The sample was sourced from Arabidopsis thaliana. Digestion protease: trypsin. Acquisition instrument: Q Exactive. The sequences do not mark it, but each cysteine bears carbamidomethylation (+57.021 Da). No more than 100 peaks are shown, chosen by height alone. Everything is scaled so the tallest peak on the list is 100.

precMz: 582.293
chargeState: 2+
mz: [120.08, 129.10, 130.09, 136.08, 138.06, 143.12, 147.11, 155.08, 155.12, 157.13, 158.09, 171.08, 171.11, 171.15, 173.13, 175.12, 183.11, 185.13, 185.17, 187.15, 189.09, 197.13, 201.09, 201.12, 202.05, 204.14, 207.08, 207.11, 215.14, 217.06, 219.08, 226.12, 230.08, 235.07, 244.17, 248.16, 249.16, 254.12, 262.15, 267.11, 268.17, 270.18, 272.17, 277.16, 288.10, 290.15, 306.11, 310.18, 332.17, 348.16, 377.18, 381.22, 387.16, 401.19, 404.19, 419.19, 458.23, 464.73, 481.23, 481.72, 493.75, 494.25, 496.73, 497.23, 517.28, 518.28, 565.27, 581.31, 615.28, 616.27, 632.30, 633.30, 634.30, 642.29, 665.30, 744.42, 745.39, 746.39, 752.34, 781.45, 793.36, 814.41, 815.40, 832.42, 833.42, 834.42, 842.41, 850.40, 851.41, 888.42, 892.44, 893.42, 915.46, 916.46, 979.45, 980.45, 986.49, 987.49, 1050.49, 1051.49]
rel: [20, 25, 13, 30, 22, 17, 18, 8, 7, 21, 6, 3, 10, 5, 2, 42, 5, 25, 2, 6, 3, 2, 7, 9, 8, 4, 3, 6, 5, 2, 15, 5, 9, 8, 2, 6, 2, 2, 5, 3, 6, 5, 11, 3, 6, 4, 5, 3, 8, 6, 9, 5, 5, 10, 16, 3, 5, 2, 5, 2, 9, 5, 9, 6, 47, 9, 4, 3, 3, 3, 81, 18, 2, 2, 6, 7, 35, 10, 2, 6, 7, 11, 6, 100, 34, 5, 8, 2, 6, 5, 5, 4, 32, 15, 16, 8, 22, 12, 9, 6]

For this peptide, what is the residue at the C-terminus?
It is arginine (R).

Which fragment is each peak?
175.12 = y1 +R | 290.15 = y2 +D | 404.19 = y3 +N | 517.28 = y4 +I | 632.30 = y5 +D | 745.39 = y6 +I | 832.42 = y7 +S | 979.45 = y8 +M[Oxidation] | 1050.49 = y9 +A | 185.13 = b2 +IA | 332.17 = b3 +M[Oxidation] | 419.19 = b4 +S | 158.09 = y1-NH3 | 387.16 = y3-NH3 | 615.28 = y5-NH3 | 814.41 = y7-H2O | 815.40 = y7-NH3 | 915.46 = y8-CH4SO | 481.23 = y8-H2O²⁺ | 986.49 = y9-CH4SO | 268.17 = b3-CH4SO | 401.19 = b4-H2O | 157.13 = a2 | 173.13 = int SI-CO | 183.11 = int SI-H2O | 201.12 = int SI | 207.08 = int M[Oxidation]S-CO | 217.06 = int M[Oxidation]S-H2O | 219.08 = int AM[Oxidation] | 235.07 = int M[Oxidation]S | 288.10 = int AM[Oxidation]S-H2O | 306.11 = int AM[Oxidation]S | 348.16 = int M[Oxidation]SI | 481.72 = y8-H2O²⁺+i | 518.28 = y4+i | 633.30 = y5+i | 634.30 = y5+2i | 746.39 = y6+i | 833.42 = y7+i | 916.46 = y8-CH4SO+i | 980.45 = y8+i | 987.49 = y9-CH4SO+i | 1051.49 = y9+i

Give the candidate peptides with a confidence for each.
* IAM[Oxidation]SIDINDR [99%]

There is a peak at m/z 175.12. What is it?
For m/z 175.12, the assignment is y1: the last residue (R), charge 1+.